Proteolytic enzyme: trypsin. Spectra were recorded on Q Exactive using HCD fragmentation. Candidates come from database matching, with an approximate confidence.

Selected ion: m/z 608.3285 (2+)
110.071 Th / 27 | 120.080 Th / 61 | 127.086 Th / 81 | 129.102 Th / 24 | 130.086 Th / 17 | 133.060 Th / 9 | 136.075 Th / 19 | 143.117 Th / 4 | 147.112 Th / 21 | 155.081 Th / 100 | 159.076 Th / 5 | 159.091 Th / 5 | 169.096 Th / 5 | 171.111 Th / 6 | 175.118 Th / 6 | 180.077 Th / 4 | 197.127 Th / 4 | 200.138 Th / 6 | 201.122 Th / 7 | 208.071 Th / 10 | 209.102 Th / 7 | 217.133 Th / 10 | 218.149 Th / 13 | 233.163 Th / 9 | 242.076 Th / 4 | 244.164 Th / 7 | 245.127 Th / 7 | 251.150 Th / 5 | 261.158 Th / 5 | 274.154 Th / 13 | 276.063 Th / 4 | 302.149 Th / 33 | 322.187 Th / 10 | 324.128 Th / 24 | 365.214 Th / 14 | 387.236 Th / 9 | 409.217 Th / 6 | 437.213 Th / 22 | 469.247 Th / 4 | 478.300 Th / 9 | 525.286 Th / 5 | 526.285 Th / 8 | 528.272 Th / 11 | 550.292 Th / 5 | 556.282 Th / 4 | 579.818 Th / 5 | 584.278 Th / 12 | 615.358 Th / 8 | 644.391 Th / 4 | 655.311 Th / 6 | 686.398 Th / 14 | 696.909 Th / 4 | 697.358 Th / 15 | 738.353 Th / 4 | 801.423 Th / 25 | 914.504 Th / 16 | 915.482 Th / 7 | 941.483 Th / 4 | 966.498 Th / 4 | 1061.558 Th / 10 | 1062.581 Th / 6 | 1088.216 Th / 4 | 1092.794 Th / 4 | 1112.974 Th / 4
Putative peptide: GPFIDAHLFAK
Confidence: high, 99%
Alternative assignments: none close
Modified residues: none | Chemical formula: C59H86N14O14 | Monoisotopic mass: 1214.6448 Da | Mass error: -1.9 ppm | Share of listed intensity explained: 73% | Cleavages seen: 10 of 10 | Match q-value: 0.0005
Assignments:
mz,ion
155.081,b2
127.086,a2
120.080,immonium F
302.149,b3
110.071,immonium H
801.423,y7
129.102,y1-18
324.128,int DAH
437.213,int IDAH
147.112,y1
130.086,y1-17
914.504,y8
365.214,y3
686.398,y6
274.154,a3
218.149,y2
217.133,int PF-28
322.187,int AHL
478.300,y4
233.163,int FI-28
615.358,y5
201.122,y2-17
245.127,int PF
209.102,int AH
200.138,y2-18
261.158,int FI
579.818,y10^2
251.150,int HL
738.353,b7